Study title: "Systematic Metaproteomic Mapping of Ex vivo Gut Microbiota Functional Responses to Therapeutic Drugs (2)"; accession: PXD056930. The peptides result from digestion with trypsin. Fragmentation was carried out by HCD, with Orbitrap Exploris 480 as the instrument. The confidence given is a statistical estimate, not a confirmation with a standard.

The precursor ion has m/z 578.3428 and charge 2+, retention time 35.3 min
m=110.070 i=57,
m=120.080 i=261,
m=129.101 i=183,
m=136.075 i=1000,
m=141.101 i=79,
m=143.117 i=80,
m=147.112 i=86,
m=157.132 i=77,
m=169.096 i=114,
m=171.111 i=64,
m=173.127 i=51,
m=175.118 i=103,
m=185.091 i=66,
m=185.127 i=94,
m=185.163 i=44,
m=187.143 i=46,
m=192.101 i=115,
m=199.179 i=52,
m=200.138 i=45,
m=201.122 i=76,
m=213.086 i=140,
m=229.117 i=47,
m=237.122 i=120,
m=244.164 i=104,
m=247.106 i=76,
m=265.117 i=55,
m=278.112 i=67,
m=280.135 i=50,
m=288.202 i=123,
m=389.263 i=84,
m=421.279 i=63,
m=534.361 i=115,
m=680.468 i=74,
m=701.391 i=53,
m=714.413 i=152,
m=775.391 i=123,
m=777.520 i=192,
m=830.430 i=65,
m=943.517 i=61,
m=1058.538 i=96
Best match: YTNPPLLLPK
Estimated probability: 99%
Modifications: none; Molecular formula: C56H90N12O14; Monoisotopic mass: 1154.6699 Da; Bond coverage: 5 of 9; Order not shown by the fragments: Y1-T2, P5-L8
Matched peaks:
- y1, 147.112
- y2, 244.164
- y6, 680.468
- y7, 777.520
- y7^2, 389.263
- b2, 265.117
- y1-18, 129.101
- b2-18, 247.106
- a2, 237.122
- int(PPLL), 421.279
- int(PPLLL), 534.361
- imm. Y, 136.075